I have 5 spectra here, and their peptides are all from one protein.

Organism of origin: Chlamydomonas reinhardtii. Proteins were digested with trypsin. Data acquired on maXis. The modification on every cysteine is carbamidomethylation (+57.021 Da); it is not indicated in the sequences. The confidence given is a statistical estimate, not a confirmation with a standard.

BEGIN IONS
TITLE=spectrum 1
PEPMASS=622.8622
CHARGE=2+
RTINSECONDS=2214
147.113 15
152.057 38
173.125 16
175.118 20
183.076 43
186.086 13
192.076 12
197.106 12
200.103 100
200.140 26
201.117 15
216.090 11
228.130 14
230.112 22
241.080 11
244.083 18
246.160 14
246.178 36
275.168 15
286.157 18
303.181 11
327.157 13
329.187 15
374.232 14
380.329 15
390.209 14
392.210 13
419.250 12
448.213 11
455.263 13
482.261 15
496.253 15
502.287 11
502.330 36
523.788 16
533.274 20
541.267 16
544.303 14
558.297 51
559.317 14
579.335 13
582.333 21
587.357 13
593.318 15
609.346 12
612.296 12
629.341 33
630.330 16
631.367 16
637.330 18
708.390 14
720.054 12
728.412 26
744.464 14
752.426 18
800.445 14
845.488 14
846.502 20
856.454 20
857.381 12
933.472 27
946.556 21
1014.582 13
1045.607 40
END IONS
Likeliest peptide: AQVTTLEKQVK (confidence 0.99)
Peak annotations:
147.113 y1
183.076 b2-NH3
200.103 b2
246.178 y2
502.330 y4
587.357 y10++
631.367 y5
744.464 y6
946.556 y8
1045.607 y9

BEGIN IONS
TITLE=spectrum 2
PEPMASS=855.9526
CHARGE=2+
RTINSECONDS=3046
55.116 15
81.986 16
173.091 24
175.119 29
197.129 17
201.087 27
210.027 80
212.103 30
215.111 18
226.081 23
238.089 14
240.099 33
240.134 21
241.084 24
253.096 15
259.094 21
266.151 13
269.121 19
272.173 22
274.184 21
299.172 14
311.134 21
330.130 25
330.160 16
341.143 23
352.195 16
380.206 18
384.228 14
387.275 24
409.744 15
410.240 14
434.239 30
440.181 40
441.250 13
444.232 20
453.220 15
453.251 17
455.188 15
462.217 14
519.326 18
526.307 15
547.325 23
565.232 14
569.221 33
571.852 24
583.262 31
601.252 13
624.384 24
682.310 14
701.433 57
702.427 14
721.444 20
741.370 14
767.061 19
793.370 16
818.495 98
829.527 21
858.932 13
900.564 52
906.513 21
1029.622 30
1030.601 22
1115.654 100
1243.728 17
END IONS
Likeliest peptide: [Gln->pyro-Glu]-QQAEELEAKNTVLVR (confidence 0.99)
Peak annotations:
175.119 y1
212.103 a2
240.099 b2
274.184 y2
311.134 b3
330.130 int(AEE)
387.275 y3
440.181 b4
569.221 b5
571.852 y10++
682.310 b6
701.433 y6
829.527 y7
900.564 y8
1029.622 y9

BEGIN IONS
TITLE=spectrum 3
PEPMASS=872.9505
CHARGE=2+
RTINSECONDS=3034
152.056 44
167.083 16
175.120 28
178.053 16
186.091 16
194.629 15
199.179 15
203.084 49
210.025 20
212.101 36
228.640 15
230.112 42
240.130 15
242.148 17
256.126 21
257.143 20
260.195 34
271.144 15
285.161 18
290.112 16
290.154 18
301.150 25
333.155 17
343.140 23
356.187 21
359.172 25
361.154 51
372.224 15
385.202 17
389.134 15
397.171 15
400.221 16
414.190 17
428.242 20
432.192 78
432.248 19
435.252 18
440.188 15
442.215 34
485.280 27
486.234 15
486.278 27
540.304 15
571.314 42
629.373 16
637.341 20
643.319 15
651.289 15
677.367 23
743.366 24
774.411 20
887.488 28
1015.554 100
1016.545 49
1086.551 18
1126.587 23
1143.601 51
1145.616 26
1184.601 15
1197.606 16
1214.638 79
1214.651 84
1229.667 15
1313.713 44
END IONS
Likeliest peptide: ASAMAVAQGAIGREGDLK (confidence 0.99)
Peak annotations:
212.101 b3-H2O
230.112 b3
242.148 int(AVA)
260.195 y2
343.140 b4-H2O
361.154 b4
432.192 b5
432.248 y4
743.366 b16++
774.411 y7
887.488 y8
1015.554 y10
1126.587 y11-NH3
1143.601 y11
1184.601 b13
1197.606 y12-NH3
1214.651 y12
1313.713 y13

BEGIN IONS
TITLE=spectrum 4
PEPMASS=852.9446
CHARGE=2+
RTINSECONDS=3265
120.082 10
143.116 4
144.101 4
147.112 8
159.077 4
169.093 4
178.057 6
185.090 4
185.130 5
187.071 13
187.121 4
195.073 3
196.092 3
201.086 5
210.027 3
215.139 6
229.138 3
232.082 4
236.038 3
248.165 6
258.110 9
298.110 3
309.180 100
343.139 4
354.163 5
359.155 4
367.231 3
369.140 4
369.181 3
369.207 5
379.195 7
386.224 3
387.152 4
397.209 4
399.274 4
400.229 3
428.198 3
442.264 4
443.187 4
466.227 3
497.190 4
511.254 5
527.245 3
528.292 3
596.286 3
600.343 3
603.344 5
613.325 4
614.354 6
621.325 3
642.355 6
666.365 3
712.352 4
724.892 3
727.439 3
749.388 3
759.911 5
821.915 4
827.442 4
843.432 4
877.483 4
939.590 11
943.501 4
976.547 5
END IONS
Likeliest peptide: DAAELTQVKQELMTK (confidence 0.99)
Peak annotations:
147.112 y1
159.077 a2
187.071 b2
248.165 y2
258.110 b3
359.155 a4
369.140 b4-H2O
379.195 y3
387.152 b4
442.264 int(LTQV)
603.344 y10++
621.325 y5
749.388 y6
759.911 y13++
877.483 y7
976.547 y8

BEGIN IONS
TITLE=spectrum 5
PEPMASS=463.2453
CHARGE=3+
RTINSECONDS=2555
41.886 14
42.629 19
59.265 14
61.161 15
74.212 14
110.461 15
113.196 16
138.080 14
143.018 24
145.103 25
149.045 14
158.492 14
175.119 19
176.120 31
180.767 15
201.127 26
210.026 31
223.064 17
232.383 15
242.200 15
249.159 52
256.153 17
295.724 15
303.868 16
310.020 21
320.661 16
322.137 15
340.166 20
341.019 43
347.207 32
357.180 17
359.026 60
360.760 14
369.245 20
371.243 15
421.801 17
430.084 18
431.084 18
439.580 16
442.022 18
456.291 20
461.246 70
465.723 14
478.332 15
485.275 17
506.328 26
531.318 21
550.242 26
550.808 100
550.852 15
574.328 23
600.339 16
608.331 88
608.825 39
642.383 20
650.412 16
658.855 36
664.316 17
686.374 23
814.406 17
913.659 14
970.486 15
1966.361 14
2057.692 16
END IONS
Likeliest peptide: ATDLRQELNATR (confidence 0.99)
Peak annotations:
175.119 y1
347.207 y3
357.180 int(ELN)
461.246 y4
550.808 y9++
574.328 y5
608.331 y10++
658.855 y11++
814.406 b7

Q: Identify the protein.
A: Uncharacterized protein (CHLRE_06g259100v5, A0A2K3DMK6).

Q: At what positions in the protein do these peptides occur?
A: DAAELTQVKQELMTK (392-406), QQAEELEAKNTVLVR (534-548), AQVTTLEKQVK (569-579), ATDLRQELNATR (858-869), ASAMAVAQGAIGREGDLK (1174-1191).

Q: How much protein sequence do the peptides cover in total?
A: Covered: 71 of 1304 residues = 5%.